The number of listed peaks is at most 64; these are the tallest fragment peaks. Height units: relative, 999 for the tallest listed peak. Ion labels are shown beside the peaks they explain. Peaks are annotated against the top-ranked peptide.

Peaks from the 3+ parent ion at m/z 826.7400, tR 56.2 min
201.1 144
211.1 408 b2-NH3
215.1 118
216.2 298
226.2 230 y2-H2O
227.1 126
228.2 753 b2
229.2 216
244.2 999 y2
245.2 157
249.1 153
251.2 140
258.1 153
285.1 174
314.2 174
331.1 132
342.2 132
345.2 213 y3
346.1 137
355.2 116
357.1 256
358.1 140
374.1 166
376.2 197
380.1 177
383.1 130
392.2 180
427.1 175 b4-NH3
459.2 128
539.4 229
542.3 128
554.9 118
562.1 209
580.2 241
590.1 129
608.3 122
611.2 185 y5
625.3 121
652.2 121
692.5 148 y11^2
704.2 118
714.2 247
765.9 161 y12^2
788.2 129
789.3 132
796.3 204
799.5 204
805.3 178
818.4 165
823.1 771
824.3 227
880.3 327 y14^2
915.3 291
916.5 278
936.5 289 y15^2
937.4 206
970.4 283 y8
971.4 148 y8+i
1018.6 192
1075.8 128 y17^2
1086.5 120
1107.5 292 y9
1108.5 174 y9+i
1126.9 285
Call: LNTDYIDLFYIHFPDEHTPK (firm, 99%)
Modified residues: none | Monoisotopic mass: 2477.1903 Da | Bond coverage: 11 of 19 | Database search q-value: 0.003 | Source protein: Aldo-keto reductase IolS (iolS, P46336) | Protein positions: 114-133 | Neutral mass: 2477.198 Da | Order not fixed by the main ion series: L1-N2, D4-Y5, D7-L8, Y10-I11, F13-D15, E16-H17, P19-K20

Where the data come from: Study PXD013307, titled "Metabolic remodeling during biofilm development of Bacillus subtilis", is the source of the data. Material from Bacillus subtilis subsp. subtilis NCIB 3610 = ATCC 6051 = DSM 10 was analysed. Experimental condition: strain: NCIB 3610; material: pellicle biofilm cells; time: 28 h. Enzyme: trypsin. MS/MS fragmentation: HCD. Fragments were measured at unit resolution, so match them within 0.5 m/z.